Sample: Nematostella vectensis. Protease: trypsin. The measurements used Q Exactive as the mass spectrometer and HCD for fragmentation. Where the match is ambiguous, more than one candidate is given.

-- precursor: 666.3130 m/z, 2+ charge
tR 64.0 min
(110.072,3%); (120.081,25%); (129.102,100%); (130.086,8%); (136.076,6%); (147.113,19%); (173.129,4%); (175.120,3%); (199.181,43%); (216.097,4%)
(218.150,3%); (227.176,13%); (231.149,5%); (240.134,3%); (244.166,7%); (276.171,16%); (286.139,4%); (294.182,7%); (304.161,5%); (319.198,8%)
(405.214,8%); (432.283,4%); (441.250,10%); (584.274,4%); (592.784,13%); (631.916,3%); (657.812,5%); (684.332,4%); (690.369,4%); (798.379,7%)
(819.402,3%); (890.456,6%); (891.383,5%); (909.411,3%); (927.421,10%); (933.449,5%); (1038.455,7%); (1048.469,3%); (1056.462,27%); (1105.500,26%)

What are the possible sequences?
FKEENGADFFK
Estimated confidence: good, 90%
Close rivals: -

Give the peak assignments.
120.081 is immonium F, 129.102 is y1-H2O, 130.086 is y1-NH3, 147.113 is y1, 276.171 is b2, 294.182 is y2, 405.214 is b3, 441.250 is y3, 584.274 is y10-NH3^2+, 592.784 is y10^2+, 684.332 is y6, 798.379 is y7, 891.383 is b8, 909.411 is y8-H2O, 927.421 is y8, 1038.455 is b9, 1056.462 is y9
Looks chimeric with: LLGDNEEEITAK/2 at m/z 666.34, with 218.150 is y2, 227.176 is b2, 319.198 is y3, 432.283 is y4, 690.369 is y6, 933.449 is y8, 1105.500 is y10